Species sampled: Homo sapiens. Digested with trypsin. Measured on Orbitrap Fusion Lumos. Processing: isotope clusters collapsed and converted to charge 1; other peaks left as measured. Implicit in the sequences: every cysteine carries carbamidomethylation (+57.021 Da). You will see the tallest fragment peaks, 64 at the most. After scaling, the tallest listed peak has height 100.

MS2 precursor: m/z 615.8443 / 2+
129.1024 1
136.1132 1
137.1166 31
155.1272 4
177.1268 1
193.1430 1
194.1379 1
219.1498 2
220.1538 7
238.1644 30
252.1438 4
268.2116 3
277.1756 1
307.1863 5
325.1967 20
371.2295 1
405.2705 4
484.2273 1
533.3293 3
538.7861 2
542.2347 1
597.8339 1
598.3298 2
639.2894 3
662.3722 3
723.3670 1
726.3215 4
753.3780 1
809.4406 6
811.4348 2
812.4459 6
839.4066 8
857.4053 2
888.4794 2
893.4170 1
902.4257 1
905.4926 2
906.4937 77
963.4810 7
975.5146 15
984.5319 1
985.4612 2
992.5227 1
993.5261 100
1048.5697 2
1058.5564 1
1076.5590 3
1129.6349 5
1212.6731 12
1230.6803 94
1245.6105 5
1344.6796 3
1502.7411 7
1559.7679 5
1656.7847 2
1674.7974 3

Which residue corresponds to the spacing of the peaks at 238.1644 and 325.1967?
For a gap of 87.0323, the match is serine (S), with residue mass 87.0320.

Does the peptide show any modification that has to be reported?
Yes - a heavy SILAC label on K2 and a heavy SILAC label on K10.

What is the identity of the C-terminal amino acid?
K = lysine.

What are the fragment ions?
y1 +K[Label:13C(6)15N(2)]	155.1272
y2 +I	268.2116
y3 +H	405.2705
y4 +Q	533.3293
y5 +E	662.3722
y6 +F	809.4406
y7 +P	906.4937
y8 +S	993.5261
y9 +K[Label:13C(6)15N(2)]	1129.6349
b2 +TK[Label:13C(6)15N(2)]	238.1644
b3 +S	325.1967
b8	963.4810
b9 +I	1076.5590
b9++	538.7861
y1-H2O	137.1166
y7-H2O	888.4794
y8-H2O	975.5146
b2-H2O	220.1538
b3-H2O	307.1863
b9-H2O	1058.5564
a9	1048.5697
p	1230.6803
internal-FEQH	542.2347
internal-PFEQH	639.2894

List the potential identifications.
TK[Label:13C(6)15N(2)]SPFEQHIK[Label:13C(6)15N(2)] (0.99)

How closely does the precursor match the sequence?
The theoretical value, m/z 615.8442, yields a relative error of +0.1 ppm.